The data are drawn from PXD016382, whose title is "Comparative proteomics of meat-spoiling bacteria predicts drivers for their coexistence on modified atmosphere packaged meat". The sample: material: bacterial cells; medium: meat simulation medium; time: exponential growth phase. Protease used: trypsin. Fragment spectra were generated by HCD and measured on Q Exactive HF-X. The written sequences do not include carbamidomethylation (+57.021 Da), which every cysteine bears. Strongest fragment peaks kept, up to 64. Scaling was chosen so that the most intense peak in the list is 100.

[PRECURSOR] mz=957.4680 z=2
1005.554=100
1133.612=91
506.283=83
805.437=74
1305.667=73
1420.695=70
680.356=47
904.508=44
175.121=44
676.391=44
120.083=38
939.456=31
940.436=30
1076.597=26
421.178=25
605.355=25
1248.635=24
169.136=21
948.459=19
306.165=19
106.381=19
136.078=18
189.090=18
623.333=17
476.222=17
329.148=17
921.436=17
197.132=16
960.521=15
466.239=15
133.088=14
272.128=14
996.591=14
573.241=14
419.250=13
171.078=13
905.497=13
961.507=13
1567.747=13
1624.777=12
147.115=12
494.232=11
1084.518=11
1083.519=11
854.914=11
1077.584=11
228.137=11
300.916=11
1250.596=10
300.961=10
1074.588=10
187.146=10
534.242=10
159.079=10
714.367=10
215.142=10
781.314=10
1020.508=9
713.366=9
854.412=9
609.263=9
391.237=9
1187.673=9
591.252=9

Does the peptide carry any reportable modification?
Yes - deamidation on N6.

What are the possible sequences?
TSTGFN[+0.9840]GDGATVEAVSLMR 0.99

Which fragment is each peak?
imm. F (120.083), int TG (159.079), b2-H2O (171.078), y1 (175.121), b2 (189.090), b3-H2O (272.128), y2 (306.165), b4-H2O (329.148), y3 (419.250), int TGFN[+0.9840] (421.178), a5 (466.239), b5-H2O (476.222), b5 (494.232), y4 (506.283), b6-H2O (591.252), y5 (605.355), b6 (609.263), y6 (676.391), b8 (781.314), y7 (805.437), y17-H2O^2 (854.412), y17-NH3^2 (854.914), y8 (904.508), prec-H2O^2 (948.459), y9 (1005.554), y10 (1076.597), y11 (1133.612), y12 (1248.635), y13 (1305.667), y14 (1420.695), y16 (1624.777)

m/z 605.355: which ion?
The m/z 605.355 peak is y5, meaning the last 5 residues (VSLMR), charge 1+.

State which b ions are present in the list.
b2, b5, b6 and b8.

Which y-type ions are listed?
y1, y2, y3, y4, y5, y6, y7, y8, y9, y10, y11, y12, y13, y14 and y16.

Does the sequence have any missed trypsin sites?
There are none.